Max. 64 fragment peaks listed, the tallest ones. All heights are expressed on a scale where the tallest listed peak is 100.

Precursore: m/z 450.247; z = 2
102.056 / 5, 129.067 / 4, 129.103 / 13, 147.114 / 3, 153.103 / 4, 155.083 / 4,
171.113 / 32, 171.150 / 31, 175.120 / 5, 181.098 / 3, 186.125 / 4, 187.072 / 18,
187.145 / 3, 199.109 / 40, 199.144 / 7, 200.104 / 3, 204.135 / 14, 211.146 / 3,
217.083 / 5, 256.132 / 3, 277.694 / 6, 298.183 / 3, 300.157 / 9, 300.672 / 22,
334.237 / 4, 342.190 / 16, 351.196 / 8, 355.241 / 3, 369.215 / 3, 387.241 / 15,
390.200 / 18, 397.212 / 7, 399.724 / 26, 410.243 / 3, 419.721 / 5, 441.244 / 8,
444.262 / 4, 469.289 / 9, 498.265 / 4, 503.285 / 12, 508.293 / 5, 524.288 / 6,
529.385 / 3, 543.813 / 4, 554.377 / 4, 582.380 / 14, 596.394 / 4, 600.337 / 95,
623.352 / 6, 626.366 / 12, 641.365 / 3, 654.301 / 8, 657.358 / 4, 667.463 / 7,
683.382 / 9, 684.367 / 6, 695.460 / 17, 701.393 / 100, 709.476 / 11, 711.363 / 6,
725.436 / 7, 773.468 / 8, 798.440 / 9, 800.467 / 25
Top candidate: TPTPLGEGK
How sure: 99%
Mods: none
Molecular formula: C39H66N10O14
Monoisotopic mass: 898.4760 Da
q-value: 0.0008
Termini: one end was not made by the enzyme
Stretches of unproven order: G6-E7
Ion assignments: y7 701.393, y6 600.337, b2 199.109, a2 171.113, y8++ 399.724, y6++ 300.672, internal GE 187.072, y4 390.200, y7-H2O++ 342.190, y2 204.135, y1-H2O 129.103, y5 503.285, y8 798.440, y7-H2O 683.382, b3 300.157, y7++ 351.196, precursor-H2O++ 441.244, b4 397.212, imm. E 102.056, y2-H2O 186.125, internal PL 211.146, y1 147.114, a4 369.215, b2-H2O 181.098

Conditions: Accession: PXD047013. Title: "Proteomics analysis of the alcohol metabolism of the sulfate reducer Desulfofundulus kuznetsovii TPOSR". Species: Desulfofundulus sp. TPOSR. Sample conditions: strain: TPOSR (DSM 110707); genome: GCF_011393055.1; material: cells; treatment: lactate (20 mM) as electron donor; time: mid-exponential phase. The digestion used trypsin. Fragmentation by HCD; spectra measured on Orbitrap Exploris 480.